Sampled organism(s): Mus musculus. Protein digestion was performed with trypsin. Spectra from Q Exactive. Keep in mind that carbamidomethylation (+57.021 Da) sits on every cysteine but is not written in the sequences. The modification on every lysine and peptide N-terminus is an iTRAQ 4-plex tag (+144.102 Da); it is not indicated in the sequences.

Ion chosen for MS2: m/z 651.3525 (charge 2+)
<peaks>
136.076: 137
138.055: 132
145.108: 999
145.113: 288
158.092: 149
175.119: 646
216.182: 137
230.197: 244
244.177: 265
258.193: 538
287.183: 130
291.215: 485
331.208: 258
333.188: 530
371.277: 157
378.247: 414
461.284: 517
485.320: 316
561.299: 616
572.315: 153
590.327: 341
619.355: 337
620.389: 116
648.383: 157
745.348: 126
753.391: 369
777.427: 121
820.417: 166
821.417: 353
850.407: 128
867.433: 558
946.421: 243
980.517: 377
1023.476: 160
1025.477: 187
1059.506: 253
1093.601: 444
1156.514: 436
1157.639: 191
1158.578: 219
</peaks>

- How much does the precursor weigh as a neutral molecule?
  The expression (m/z − 1.00728) × 2 evaluates to 1300.690 Da.

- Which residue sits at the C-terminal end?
  K (lysine).

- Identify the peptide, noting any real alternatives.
  LINYEM(+15.99)SK (prob. 99%)

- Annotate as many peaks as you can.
  y1+ at 291.22 | y2+ at 378.25 | b1+ at 258.19 | b2+ at 371.28 | b3+ at 485.32 | b4+ at 648.38 | b5+ at 777.43 | y3-CH4SO+ at 461.28 | y4-CH4SO+ at 590.33 | y5-CH4SO+ at 753.39 | y6-CH4SO+ at 867.43 | y7-CH4SO+ at 980.52 | a1+ at 230.20 | a4+ at 620.39 | precursor-CH4SO++ at 619.36 | Imm-Y at 136.08 | intact tag at 145.11

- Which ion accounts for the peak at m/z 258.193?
  The ion b1+ gives the peak at m/z 258.193; it corresponds to the first residue (L), charge 1+.

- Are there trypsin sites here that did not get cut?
  Missed sites: 0.

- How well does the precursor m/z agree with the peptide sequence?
  Theoretical m/z 651.3543; mass error -2.8 ppm.

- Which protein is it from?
  Mitochondrial pyruvate carrier 1 (Mpc1, P63030), residues 98 to 105.